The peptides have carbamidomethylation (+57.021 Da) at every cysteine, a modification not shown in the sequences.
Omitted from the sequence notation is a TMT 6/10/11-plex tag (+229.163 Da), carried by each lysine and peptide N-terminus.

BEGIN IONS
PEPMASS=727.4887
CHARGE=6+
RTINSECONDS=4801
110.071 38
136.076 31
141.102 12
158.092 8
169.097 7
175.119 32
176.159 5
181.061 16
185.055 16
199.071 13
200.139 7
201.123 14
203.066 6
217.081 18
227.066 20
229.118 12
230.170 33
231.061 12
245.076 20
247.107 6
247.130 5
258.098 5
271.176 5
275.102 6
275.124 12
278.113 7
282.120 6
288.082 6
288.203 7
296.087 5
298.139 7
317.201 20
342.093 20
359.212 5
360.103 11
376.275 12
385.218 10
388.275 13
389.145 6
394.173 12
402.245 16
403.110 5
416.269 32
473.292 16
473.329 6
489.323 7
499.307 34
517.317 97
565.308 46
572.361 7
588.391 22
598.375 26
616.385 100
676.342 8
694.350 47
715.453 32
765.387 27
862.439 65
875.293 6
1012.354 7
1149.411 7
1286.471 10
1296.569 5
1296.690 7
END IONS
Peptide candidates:
1) SVTVVEDDEDEDGDDLLHHHHGSHCSSSGDPAEYNLR	highly likely
Modified residues: only the fixed ones
Elemental formula: C176[13C]4H268N53[15N]O71S
Calculated mass: 4358.8846 Da
Matched intensity: 84%
From protein: Prelamin-A/C (LMNA, P02545)
Explained peaks: y1 = 175.119 | y2 = 288.203 | y3 = 402.245 | y4 = 565.308 | y5 = 694.350 | y6 = 765.387 | y7 = 862.439 | b1 = 317.201 | b2 = 416.269 | b3 = 517.317 | b4 = 616.385 | b5 = 715.453 | y1-NH3 = 158.092 | y2-NH3 = 271.176 | y3-NH3 = 385.218 | y5-H2O = 676.342 | b3-H2O = 499.307 | b4-H2O = 598.375 | a2 = 388.275 | a3 = 489.323 | a4 = 588.391 | int(PA-CO) = 141.102 | int(PA) = 169.097 | int(VT) = 201.123 | int(DD-CO) = 203.066 | int(ED-CO) = 217.081 | int(ED-H2O) = 227.066 | int(VE) = 229.118 | int(DD) = 231.061 | int(ED) = 245.076 | int(HH-CO) = 247.130 | int(HH) = 275.124 | int(YN) = 278.113 | int(HGS) = 282.120 | int(DGD) = 288.082 | int(PAE) = 298.139 | int(EDD-H2O) = 342.093 | int(EDD) = 360.103 | int(DGDD) = 403.110 | imm. H = 110.071 | imm. Y = 136.076 | tag ion = 230.170

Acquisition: The specimen is from Homo sapiens. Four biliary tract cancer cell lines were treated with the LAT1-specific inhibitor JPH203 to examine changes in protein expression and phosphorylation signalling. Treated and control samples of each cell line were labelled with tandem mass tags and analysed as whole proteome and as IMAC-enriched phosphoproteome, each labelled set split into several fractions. Conditions of this sample: strain: KKU-213; material: biliary tract cancer cells; extract: whole proteome. For digestion, trypsin was used. Spectra from Q Exactive.